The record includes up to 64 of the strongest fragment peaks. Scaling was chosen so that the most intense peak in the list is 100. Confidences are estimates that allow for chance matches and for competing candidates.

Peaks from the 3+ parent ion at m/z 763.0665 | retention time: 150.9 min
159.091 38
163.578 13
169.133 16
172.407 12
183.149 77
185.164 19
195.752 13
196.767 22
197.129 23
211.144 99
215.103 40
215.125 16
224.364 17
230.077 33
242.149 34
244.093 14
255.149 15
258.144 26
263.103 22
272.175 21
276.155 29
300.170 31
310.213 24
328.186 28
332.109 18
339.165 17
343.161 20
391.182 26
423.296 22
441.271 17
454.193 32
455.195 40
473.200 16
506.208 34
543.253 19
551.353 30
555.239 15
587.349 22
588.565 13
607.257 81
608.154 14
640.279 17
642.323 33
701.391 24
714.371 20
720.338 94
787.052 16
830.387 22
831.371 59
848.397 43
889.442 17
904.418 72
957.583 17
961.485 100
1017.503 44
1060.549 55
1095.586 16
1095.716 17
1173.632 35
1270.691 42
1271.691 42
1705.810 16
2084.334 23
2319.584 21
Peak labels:
imm W: 159.091
internal IP-CO: 183.149
internal IP: 211.144
internal DV: 215.103
internal LQ: 242.149
internal QD: 244.093
y_2-H2O: 258.144
internal FD: 263.103
a_2: 272.175
y_2: 276.155
b_2: 300.170
internal PLV: 310.213
internal TDD: 332.109
internal QDV: 343.161
y_3: 391.182
internal IPLV: 423.296
y_4: 506.208
b_4: 543.253
internal PLVIQ: 551.353
y_5: 607.257
b_5: 642.323
y_6: 720.338
y_7-H2O: 830.387
y_7-NH3: 831.371
y_7: 848.397
b_7: 904.418
y_8: 961.485
b_8: 1017.503
y_9: 1060.549
y_10: 1173.632
y_11: 1270.691
y_11 13C: 1271.691
Candidate: WLQDVFDIPLVIQLTDDEK
ID confidence: confident, 99%
Also possible: n/a
PTMs: none | Calculated mass: 2286.1784 Da | Backbone bonds with an ion: 14 of 18 | From protein: Tryptophan--tRNA ligase, cytoplasmic (wars1, A0A8C4DBT9) | Residues: 188-206 | Organism: Dicentrarchus labrax | Precursor neutral mass: 2286.178 Da | Stretches of unproven order: W1-L2, Q3-D4, F6-D7, E18-K19

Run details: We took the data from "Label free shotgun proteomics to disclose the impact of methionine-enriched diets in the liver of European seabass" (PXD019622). Organism(s): Dicentrarchus labrax. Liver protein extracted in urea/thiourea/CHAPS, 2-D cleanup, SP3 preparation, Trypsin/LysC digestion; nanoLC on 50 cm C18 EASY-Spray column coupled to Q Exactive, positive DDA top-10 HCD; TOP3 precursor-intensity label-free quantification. Sample conditions: material: liver; time: 85 days of feeding. Proteins were digested with trypsin. The mass spectrometer used for acquisition was Q Exactive.